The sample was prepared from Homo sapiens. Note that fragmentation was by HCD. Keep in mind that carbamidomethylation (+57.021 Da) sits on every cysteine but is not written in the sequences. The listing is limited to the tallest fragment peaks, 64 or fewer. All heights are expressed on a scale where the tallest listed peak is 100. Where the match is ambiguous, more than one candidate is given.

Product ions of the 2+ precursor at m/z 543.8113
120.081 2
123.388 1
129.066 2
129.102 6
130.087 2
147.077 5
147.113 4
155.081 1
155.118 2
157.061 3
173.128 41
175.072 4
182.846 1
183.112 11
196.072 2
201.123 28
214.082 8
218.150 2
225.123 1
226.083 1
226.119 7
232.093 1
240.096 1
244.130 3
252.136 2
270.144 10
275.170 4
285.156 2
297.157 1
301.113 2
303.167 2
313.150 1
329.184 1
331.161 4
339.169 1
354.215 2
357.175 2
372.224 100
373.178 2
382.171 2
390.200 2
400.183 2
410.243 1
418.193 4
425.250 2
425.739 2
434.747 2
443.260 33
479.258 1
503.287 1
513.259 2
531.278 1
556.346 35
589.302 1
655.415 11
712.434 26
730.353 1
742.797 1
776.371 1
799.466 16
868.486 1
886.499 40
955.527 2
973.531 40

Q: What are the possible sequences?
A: ISSSGVIAPGAK
Match confidence: firm

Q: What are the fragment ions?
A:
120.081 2 none
123.388 1 none
129.066 2 int(GA)
129.102 6 y1-H2O
130.087 2 y1-NH3
147.077 5 int(SS-CO)
147.113 4 y1
155.081 1 int(PG)
155.118 2 none
157.061 3 int(SS-H2O)
173.128 41 a2
175.072 4 int(SS)
182.846 1 none
183.112 11 b2-H2O
196.072 2 none
201.123 28 b2
214.082 8 int(SSG-H2O)
218.150 2 y2
225.123 1 none
226.083 1 none
226.119 7 int(APG)
232.093 1 int(SSG)
240.096 1 none
244.130 3 int(SGV)
252.136 2 none
270.144 10 b3-H2O
275.170 4 y3
285.156 2 none
297.157 1 int(APGA)
301.113 2 none
303.167 2 none
313.150 1 none
329.184 1 none
331.161 4 int(SSGV)
339.169 1 none
354.215 2 y4-H2O
357.175 2 b4-H2O
372.224 100 y4
373.178 2 none
382.171 2 none
390.200 2 none
400.183 2 none
410.243 1 none
418.193 4 none
425.250 2 none
425.739 2 none
434.747 2 y10-H2O^2+
443.260 33 y5
479.258 1 none
503.287 1 none
513.259 2 none
531.278 1 b6
556.346 35 y6
589.302 1 none
655.415 11 y7
712.434 26 y8
730.353 1 none
742.797 1 none
776.371 1 none
799.466 16 y9
868.486 1 y10-H2O
886.499 40 y10
955.527 2 y11-H2O
973.531 40 y11

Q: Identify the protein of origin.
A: Apolipoprotein B-100 (APOB, P04114), residues 848 to 859.